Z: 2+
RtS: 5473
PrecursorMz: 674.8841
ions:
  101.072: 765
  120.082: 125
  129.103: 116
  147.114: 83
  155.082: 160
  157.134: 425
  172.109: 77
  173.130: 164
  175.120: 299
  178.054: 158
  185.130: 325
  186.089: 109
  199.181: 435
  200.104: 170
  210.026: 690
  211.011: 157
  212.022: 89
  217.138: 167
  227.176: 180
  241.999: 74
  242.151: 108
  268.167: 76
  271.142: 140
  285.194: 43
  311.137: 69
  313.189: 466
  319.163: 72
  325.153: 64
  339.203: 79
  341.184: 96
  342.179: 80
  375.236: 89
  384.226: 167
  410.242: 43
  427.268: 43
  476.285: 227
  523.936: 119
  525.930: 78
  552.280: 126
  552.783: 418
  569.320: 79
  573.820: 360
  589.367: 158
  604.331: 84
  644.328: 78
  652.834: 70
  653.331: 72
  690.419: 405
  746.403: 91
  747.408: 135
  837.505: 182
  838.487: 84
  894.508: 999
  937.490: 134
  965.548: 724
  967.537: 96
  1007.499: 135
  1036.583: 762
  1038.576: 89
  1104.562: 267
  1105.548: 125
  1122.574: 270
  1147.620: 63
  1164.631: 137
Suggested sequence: ALQAAGFTITSIR [0.99]
Theoretical neutral mass: 1347.7510 Da | Precursor mass error: +1.9 ppm | Explained intensity: 54% | Bonds covered: 9 of 12 | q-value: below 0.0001 | Precursor neutral mass: 1347.754 Da | Residues the ladder does not order: A1-L2, G6-F7, S11-I12
Ions assigned: 101.072 [immonium Q] | 120.082 [immonium F] | 157.134 [a2] | 172.109 [QA-CO internal] | 175.120 [y1] | 185.130 [b2] | 200.104 [QA internal] | 242.151 [LQ internal] | 271.142 [QAA internal] | 285.194 [a3] | 313.189 [b3] | 375.236 [y3] | 384.226 [b4] | 410.242 [y7-H2O 2+] | 476.285 [y4] | 573.820 [y11-H2O 2+] | 589.367 [y5] | 690.419 [y6] | 894.508 [y8] | 965.548 [y9] | 1036.583 [y10] | 1147.620 [y11-NH3]

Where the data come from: The protein sample was treated with trypsin for digestion. Data acquired on Q Exactive.